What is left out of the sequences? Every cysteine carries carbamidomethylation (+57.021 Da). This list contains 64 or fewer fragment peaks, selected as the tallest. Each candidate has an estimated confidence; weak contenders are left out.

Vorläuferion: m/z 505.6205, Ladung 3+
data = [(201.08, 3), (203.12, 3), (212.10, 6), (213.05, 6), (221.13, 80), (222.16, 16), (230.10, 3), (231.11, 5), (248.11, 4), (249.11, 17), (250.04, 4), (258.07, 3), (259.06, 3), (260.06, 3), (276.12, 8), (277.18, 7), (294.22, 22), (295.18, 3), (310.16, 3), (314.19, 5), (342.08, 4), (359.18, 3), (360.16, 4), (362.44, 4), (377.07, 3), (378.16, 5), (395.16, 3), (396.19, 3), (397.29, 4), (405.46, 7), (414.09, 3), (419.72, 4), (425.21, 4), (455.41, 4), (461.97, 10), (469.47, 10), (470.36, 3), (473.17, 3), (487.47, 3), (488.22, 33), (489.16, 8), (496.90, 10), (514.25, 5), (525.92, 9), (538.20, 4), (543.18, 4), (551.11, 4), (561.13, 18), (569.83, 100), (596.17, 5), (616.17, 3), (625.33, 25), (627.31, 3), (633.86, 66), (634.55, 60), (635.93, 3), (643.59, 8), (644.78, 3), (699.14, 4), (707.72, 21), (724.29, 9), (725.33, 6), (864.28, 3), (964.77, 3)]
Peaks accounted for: 514.25: y(4), 627.31: y(5), 724.29: y(6), 294.22: y(7)+++, 469.47: y(8)++, 525.92: y(9)++, 569.83: y(10)++, 633.86: y(11)++, 707.72: y(12)++, 249.11: b(2), 378.16: b(3), 396.19: b(7)++, 231.11: b(2)-H2O, 360.16: b(3)-H2O, 221.13: a(2), 625.33: y(11)-NH3++ or y(11)-H2O++
Candidates:
1) TFESIGRPLPNRK	confident
Theoretical neutral mass: 1513.8365 Da
Mass error: +2.1 ppm
Intensity explained: 55%
Cleavages seen: 9 of 12
Organism: Bacillus subtilis
Precursor neutral mass: 1513.840 Da

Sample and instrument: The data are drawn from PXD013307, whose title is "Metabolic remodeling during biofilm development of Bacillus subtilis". The sample is from Bacillus subtilis subsp. subtilis NCIB 3610 = ATCC 6051 = DSM 10. The sample: strain: NCIB 3610; material: pellicle biofilm cells; time: 28 h. The digest was prepared with trypsin. Fragmentation = HCD. Low-resolution MS/MS; allow 0.5 m/z on fragment masses.